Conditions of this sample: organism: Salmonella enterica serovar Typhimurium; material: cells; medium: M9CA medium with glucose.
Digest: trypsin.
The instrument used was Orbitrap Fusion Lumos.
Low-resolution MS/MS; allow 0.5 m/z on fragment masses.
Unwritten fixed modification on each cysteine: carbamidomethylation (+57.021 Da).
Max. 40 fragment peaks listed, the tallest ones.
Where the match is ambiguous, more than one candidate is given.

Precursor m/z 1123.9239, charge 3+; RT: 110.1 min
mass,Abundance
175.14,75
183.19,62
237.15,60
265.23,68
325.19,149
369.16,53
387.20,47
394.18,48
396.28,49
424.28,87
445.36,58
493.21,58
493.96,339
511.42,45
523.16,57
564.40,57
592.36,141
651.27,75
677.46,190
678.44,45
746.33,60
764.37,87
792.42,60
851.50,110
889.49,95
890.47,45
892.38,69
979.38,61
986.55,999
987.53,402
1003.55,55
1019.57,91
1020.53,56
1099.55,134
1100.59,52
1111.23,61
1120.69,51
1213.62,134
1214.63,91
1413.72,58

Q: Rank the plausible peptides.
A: TYEEQLQSSGLEPAPINVSLNLPPDLYLLR, almost certain, 99%

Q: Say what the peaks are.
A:
* 175.14 = y1
* 237.15 = a2
* 265.23 = b2
* 394.18 = b3
* 445.36 = y7 2+
* 493.96 = y8 2+
* 523.16 = b4
* 564.40 = y4
* 651.27 = b5
* 677.46 = y5
* 678.44 = y5 iso1
* 746.33 = b6-H2O
* 764.37 = b6
* 792.42 = y6
* 889.49 = y7
* 890.47 = y7 iso1
* 892.38 = b7
* 979.38 = b8
* 986.55 = y8
* 987.53 = y8 iso1
* 1003.55 = y18 2+
* 1099.55 = y9
* 1100.59 = y9 iso1
* 1213.62 = y10
* 1214.63 = y10 iso1
* 1413.72 = y12

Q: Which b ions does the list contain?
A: b2, b3, b4, b5, b6, b7 and b8.

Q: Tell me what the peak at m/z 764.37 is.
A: What appears at m/z 764.37 is b6, namely the first 6 residues (TYEEQL), charge 1+.

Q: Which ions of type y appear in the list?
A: y1, y4, y5, y6, y7, y8, y9, y10, y12 and y18.